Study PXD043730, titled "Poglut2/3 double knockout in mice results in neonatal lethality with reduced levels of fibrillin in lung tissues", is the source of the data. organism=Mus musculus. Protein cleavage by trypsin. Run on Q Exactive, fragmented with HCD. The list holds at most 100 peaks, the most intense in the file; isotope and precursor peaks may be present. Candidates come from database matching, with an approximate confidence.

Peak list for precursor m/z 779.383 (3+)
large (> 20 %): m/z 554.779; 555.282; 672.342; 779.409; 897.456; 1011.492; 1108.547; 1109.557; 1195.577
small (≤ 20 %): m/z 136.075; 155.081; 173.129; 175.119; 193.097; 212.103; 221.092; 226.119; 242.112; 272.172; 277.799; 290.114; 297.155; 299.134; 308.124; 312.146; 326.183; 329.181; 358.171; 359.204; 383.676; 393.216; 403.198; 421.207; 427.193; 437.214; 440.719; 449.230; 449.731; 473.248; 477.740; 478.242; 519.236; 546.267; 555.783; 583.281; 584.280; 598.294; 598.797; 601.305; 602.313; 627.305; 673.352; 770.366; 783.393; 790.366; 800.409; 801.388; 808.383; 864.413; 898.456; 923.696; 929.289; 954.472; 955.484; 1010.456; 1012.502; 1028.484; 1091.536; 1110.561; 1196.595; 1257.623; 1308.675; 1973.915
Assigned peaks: y1 (175.12) | y2 (272.17) | y3 (359.20) | y4 (473.25) | y5 (601.31) | y6 (672.34) | y7 (800.41) | y8 (897.46) | y8++ (449.23) | y9 (954.47) | y9++ (477.74) | y10 (1011.49) | y11 (1108.55) | y11++ (554.78) | y12 (1195.58) | y12++ (598.29) | y13 (1308.68) | b2 (221.09) | b3 (308.12) | b4 (421.21) | y8-NH3++ (440.72) | y11-NH3 (1091.54) | y11-NH3++ (546.27) | b3-H2O (290.11) | b4-H2O (403.20) | b11-H2O (1010.46) | a2 (193.10) | a4 (393.22) | PG internal (155.08) | PGG internal (212.10) | PQ internal (226.12) | SPG internal (242.11) | PQA internal (297.16) | NSP internal (299.13) | GALS internal (329.18) | QNSP internal (427.19) | PGGPQ internal (437.21) | Y immonium (136.08) | y8++ isotope (449.73) | y9++ isotope (478.24) | y11++ isotope (555.28) | y11++ 2nd isotope (555.78) | y12++ isotope (598.80) | y5 isotope (602.31) | y6 isotope (673.35) | y8 isotope (898.46) | y9 isotope (955.48) | y10 isotope (1012.50) | y11 isotope (1109.56) | y11 2nd isotope (1110.56)
Sequences that fit: {"GYSLYTGGTGALSPGGPQAQNSPR": 0.99}
Monoisotopic mass: 2335.1193 Da
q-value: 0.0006
Source protein: EMILIN-1 (Emilin1, Q99K41)
Organism: Mus musculus
Order not shown by the fragments: G1-Y2, Y5-A11